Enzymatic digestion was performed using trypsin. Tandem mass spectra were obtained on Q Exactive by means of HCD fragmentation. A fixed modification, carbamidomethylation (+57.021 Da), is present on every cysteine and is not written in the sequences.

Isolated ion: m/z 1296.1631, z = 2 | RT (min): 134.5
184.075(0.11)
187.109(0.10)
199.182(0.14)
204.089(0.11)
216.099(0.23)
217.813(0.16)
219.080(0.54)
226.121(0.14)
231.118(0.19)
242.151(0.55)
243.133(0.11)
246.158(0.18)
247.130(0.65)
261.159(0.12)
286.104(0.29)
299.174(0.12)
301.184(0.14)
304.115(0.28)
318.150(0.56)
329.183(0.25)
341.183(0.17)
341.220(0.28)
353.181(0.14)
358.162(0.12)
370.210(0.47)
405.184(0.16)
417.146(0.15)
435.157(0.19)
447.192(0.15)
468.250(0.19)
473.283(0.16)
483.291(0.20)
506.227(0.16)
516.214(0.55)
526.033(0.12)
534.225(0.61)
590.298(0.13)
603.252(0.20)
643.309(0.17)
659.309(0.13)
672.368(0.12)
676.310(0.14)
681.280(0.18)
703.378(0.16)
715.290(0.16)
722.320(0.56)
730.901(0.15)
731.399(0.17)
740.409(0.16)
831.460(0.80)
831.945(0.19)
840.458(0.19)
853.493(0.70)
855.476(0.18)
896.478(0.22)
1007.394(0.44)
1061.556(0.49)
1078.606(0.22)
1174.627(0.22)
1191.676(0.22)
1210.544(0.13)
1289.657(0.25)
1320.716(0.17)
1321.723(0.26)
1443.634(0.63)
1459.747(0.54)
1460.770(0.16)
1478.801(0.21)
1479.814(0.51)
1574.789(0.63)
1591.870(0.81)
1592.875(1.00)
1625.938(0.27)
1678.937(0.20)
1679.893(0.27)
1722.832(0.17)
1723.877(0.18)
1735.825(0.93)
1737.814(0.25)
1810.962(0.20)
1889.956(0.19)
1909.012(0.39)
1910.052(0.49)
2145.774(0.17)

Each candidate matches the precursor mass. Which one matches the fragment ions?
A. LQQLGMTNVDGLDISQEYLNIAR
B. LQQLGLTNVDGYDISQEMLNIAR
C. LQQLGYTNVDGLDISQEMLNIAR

It's C: LQQLGYTNVDGLDISQEMLNIAR.

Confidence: confident
Interpreted peaks: 246.158 is y2; 473.283 is y4; 1061.556 is y9; 1174.627 is y10; 1289.657 is y11; 1459.747 is y13; 1574.789 is y14; 242.151 is b2; 370.210 is b3; 483.291 is b4; 703.378 is b6; 353.181 is b3-NH3